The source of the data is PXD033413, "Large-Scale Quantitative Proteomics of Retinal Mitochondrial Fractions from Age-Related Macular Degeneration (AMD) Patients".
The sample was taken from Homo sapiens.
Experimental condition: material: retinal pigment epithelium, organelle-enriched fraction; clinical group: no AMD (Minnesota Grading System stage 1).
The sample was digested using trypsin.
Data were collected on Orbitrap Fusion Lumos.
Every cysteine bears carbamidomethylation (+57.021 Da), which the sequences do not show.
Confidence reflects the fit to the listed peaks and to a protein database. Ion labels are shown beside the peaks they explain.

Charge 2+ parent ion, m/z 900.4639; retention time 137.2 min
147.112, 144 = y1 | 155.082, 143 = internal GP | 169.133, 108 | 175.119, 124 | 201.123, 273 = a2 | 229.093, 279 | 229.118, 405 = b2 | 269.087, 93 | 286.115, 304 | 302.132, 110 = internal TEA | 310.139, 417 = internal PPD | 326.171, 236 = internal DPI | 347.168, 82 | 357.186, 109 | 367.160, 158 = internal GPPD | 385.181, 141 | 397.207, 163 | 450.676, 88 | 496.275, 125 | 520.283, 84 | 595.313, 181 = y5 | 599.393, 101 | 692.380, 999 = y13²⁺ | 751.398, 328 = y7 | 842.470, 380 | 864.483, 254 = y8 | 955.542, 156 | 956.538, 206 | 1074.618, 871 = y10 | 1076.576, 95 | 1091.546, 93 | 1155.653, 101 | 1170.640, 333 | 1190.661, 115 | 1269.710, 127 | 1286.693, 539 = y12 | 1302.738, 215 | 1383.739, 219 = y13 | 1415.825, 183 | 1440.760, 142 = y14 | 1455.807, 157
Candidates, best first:
  VEMGPPDPILGVTEAFK: secure
PTMs: none | Mass error: -2.4 ppm | Intensity explained: 58% | Backbone bonds with an ion: 9 of 16 | From protein: Aspartate aminotransferase, mitochondrial (GOT2, P00505) | Position in protein: 36-52 | Taxon: Homo sapiens | Precursor neutral mass: 1798.913 Da | Peptide ends: one end was not made by the enzyme | Order not fixed by the main ion series: V1-E2, P6-D7, P8-I9, G11-V12, T13-F16